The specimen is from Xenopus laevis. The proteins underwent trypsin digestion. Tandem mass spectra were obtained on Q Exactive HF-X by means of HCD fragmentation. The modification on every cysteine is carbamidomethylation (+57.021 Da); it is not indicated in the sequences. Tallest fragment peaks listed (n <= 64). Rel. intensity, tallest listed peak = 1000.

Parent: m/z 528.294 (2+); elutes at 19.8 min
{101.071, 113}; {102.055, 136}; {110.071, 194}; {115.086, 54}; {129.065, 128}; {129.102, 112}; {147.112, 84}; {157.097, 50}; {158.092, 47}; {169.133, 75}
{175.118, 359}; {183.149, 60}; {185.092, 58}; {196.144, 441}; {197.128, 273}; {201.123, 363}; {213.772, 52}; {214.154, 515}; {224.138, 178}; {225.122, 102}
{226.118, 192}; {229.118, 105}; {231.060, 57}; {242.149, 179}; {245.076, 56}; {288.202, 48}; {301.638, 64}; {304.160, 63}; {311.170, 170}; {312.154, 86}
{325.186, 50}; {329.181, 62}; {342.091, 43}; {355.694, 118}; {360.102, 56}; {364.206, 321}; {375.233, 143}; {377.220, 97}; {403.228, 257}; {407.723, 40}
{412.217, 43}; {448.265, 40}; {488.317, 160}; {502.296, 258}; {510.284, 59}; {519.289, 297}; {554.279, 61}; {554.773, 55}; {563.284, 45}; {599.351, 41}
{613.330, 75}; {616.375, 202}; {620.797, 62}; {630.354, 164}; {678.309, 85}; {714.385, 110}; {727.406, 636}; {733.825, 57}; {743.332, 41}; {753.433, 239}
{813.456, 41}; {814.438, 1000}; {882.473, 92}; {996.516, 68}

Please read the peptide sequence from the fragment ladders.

At charge 2+, a precursor m/z of 528.294 gives a neutral mass of 1054.573 Da.

With water plus a proton (19.018) as the starting point, the y ladder from the C-terminus reads:
y1 175.118: +156.100 = R
y2 304.160: +129.042 = E
y3 403.228: +99.068 = V
y4 502.296: +99.068 = V
y5 630.354: +128.058 = Q
y6 727.406: +97.052 = P
y7 814.438: +87.032 = S
MH+ - last y ion: 241.14 = tentatively L/I + Q, order unknown

b ions in order from the N-terminus, measured from a proton (1.007):
b2 242.149: +241.142 = tentatively L/I + Q, order unknown
b3 329.181: +87.032 = S

That gives <gap 241.142>SPQVVER; these steps do not settle the rest.

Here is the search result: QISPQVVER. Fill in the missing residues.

- QI: calculated 241.143, observed 241.142
Total: 1054.577 Da calculated, 1054.573 Da from the precursor.

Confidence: confident
Matched peaks: 101.071 is a1, 102.055 is imm. E, 157.097 is int SP-CO, 158.092 is y1-NH3, 175.118 is y1, 185.092 is int SP, 201.123 is int IS, 214.154 is a2, 224.138 is b2-H2O, 225.122 is b2-NH3, 226.118 is int PQ, 229.118 is int VE, 242.149 is b2, 304.160 is y2, 311.170 is b3-H2O, 312.154 is b3-NH3, 325.186 is int PQV, 329.181 is b3, 355.694 is y6-NH3++, 364.206 is y6++, 403.228 is y3, 407.723 is y7++, 412.217 is int SPQV, 502.296 is y4, 519.289 is parent-H2O++, 613.330 is y5-NH3, 630.354 is y5, 727.406 is y6, 814.438 is y7